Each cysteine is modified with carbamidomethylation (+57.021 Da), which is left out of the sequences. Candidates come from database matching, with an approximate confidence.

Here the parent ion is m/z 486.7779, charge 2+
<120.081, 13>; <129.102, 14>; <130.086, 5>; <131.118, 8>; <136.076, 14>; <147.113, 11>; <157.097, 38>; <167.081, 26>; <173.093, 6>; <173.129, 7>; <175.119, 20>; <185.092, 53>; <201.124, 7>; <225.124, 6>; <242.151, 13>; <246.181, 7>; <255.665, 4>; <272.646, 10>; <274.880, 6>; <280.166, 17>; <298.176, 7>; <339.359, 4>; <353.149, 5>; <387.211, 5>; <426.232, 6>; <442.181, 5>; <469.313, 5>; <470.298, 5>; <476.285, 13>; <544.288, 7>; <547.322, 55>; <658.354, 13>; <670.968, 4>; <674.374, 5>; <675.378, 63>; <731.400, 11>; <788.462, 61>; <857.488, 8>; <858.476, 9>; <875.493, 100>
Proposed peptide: PSLQASTLR (confident)
Theoretical neutral mass: 971.5400 Da
Bond coverage: 6 of 8
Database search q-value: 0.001
From protein: Glutathione hydrolase 5 proenzyme (GGT5, P36269)
Annotated peaks: 157.10 = a2 | 167.08 = b2-18 | 173.13 = SL-28 internal | 175.12 = y1 | 185.09 = b2 | 201.12 = SL internal | 242.15 = LQ internal | 280.17 = b3-18 | 298.18 = b3 | 426.23 = b4 | 476.29 = y4 | 547.32 = y5 | 658.35 = y6-17 | 675.38 = y6 | 788.46 = y7 | 857.49 = y8-18 | 875.49 = y8

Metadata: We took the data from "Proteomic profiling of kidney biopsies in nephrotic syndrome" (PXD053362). Sampled organism(s): Homo sapiens. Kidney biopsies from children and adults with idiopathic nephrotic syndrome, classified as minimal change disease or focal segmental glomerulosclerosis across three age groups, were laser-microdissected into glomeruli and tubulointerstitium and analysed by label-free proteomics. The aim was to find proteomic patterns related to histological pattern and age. Experimental condition: material: laser-microdissected kidney biopsy tissue (FFPE); clinical group: idiopathic nephrotic syndrome. Protein digestion was performed with trypsin. The measurements used Orbitrap Exploris 480 as the mass spectrometer and HCD for fragmentation.